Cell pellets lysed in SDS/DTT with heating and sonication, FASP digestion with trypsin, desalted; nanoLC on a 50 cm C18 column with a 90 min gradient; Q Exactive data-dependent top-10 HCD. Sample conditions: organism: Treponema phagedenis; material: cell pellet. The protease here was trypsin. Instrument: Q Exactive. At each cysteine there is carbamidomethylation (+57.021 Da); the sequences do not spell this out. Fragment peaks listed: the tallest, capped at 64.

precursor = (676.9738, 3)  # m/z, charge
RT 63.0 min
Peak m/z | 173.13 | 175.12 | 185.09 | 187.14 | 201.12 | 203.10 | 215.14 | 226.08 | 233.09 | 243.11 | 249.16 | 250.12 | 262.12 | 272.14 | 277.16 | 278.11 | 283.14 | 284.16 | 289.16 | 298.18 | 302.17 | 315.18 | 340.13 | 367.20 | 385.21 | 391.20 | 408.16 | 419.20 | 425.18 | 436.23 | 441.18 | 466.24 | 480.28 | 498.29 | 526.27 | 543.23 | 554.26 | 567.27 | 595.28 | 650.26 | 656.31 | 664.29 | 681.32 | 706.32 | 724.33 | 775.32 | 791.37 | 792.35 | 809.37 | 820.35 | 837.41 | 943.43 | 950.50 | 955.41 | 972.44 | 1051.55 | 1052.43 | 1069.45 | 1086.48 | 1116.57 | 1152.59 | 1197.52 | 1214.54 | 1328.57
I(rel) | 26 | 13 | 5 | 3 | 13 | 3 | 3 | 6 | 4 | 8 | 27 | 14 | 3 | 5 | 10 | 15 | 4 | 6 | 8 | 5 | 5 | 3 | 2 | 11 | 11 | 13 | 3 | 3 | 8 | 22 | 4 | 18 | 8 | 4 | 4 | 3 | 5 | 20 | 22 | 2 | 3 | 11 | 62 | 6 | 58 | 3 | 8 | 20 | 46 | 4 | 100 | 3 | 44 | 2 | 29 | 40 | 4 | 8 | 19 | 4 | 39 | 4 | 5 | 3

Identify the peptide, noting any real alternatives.
LYNYFNQNYQNMFNR [0.99]

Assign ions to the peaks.
175.12 [y1], 249.16 [a2], 272.14 [y2-NH3], 277.16 [b2], 289.16 [y2], 391.20 [b3], 419.20 [y3-NH3], 425.18 [int NYF], 436.23 [y3], 441.18 [int YNY], 526.27 [a4], 554.26 [b4], 567.27 [y4], 664.29 [y5-NH3], 681.32 [y5], 792.35 [y6-NH3], 809.37 [y6], 943.43 [b7], 955.41 [y7-NH3], 972.44 [y7], 1069.45 [y8-NH3], 1086.48 [y8], 1197.52 [y9-NH3], 1214.54 [y9], 1328.57 [y10]
Likely co-fragmented peptide: SLTTLLEEGSFR (2+, m/z 676.86): 201.12 [b2], 302.17 [b3], 466.24 [y4], 595.28 [y5], 724.33 [y6], 837.41 [y7], 950.50 [y8], 1051.55 [y9], 1152.59 [y10]